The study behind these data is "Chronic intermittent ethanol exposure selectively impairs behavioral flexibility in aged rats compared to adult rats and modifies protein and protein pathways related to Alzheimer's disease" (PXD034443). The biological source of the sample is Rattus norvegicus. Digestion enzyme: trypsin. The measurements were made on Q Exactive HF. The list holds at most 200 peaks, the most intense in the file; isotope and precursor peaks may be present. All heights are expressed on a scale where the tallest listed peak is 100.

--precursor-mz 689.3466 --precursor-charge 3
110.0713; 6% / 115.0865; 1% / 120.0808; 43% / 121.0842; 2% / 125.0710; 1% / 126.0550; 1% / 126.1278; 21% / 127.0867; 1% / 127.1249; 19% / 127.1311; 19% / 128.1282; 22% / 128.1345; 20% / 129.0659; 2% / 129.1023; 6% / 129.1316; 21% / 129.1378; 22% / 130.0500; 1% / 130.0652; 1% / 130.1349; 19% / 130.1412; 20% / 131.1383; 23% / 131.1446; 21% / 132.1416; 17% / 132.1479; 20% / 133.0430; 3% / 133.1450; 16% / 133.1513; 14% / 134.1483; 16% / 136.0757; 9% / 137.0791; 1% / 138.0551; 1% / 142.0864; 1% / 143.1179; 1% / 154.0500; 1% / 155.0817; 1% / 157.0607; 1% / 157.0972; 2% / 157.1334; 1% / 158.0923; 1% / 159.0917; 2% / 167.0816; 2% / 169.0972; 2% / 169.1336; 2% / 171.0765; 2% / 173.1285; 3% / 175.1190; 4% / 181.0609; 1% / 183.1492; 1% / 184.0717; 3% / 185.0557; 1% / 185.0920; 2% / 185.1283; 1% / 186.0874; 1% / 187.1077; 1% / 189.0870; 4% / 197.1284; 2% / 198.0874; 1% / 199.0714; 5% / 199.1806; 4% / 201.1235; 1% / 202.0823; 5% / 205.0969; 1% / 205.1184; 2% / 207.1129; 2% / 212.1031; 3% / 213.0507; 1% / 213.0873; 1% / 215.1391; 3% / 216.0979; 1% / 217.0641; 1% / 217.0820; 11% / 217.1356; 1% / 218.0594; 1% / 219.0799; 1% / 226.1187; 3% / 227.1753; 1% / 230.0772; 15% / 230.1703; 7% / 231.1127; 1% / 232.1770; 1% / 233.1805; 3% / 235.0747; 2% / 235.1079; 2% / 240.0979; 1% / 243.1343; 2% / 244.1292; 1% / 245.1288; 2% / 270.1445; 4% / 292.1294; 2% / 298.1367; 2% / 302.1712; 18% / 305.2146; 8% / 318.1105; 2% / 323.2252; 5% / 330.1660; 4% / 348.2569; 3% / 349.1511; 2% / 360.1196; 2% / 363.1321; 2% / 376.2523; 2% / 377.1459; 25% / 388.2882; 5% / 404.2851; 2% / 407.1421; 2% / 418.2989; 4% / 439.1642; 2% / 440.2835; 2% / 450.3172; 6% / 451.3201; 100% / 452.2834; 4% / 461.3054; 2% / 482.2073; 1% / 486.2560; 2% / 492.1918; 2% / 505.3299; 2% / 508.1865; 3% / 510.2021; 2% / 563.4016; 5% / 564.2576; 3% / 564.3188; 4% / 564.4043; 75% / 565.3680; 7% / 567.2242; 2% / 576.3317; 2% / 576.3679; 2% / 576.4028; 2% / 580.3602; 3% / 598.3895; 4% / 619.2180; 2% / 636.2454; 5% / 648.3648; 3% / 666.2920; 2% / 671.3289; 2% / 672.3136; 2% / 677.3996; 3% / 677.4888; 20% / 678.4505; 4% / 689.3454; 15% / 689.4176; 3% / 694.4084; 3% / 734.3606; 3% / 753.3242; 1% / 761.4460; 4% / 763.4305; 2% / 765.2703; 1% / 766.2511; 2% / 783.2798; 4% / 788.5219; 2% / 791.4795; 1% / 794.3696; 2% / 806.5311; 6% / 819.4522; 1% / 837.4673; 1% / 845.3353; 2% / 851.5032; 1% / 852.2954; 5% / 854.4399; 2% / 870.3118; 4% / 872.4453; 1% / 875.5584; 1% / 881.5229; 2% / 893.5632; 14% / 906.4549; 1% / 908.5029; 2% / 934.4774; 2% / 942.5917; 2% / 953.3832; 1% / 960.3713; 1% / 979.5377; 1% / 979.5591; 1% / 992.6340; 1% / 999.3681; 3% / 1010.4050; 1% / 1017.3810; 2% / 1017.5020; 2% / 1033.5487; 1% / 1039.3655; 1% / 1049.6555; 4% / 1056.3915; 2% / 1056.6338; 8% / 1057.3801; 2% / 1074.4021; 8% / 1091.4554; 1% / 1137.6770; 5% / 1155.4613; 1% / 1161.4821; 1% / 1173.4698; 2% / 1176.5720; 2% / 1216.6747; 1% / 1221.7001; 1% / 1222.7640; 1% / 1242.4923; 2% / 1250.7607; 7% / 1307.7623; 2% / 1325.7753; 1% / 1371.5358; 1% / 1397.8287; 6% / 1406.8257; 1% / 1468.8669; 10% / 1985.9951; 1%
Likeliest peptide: NDFMGAM(ox)SFGVSELLK(tmtpro)
Certainty: 99%
Elemental formula: C85[13C]7H145N19[15N]2O28S2; Monoisotopic mass: 2065.0185 Da; Precursor mass error: -0.3 ppm; Cleavages seen: 13 of 15; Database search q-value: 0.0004; From protein: Protein kinase C gamma type (Prkcg, P63319); Location: 253-268; Measured neutral mass: 2065.018 Da
Assigned peaks:
451.32 y1
564.40 y2
120.08 Imm-F
377.15 b3
131.14 tag reporter
129.14 tag reporter
128.13 tag reporter
126.13 tag reporter
131.14 tag reporter
129.13 tag reporter
128.13 tag reporter
130.14 tag reporter
677.49 y3
132.15 tag reporter
127.13 tag reporter
130.13 tag reporter
127.12 tag reporter
132.14 tag reporter
133.15 tag reporter
134.15 tag reporter
230.08 b2
689.35 parent³⁺
133.15 tag reporter
893.56 y5
217.08 internal SE
1074.40 b10
305.21 cleaved tag
806.53 y4
129.10 internal GV-CO
202.08 a2
636.25 b6
199.07 internal SE-H2O
852.30 b8-H2O
783.28 b7
199.18 internal LL-CO
189.09 internal SE-CO
330.17 internal SEL
870.31 b8
1049.66 y7
226.12 internal GVS-H2O
999.37 b9-H2O
215.14 internal EL-CO
508.19 b4
360.12 b3-NH3
1017.38 b9
157.10 internal GV
1057.38 b10-NH3
235.11 internal SF
1056.39 b10-H2O
243.13 internal EL
207.11 internal SF-CO
766.25 b7-NH3
169.10 internal VS-H2O
129.07 internal GA
292.13 internal SFG
619.22 b6-NH3
1173.47 b11
121.08 Imm-F M+1
407.14 internal MGAM(ox)
349.15 a3
363.13 internal GAM(ox)S
235.07 internal M(ox)S
788.52 y4-H2O
439.16 internal M(ox)SFG
1242.49 b12-H2O
227.18 internal LL
217.06 internal M(ox)S-H2O
1010.41 b10-CH4SO
244.13 internal GVS
875.56 y5-H2O
187.11 internal VS
1155.46 b11-H2O
765.27 b7-H2O
219.08 internal AM(ox)
1371.54 b13-H2O
992.63 y6
213.05 b2-NH3
953.38 b9-CH4SO
205.10 internal FG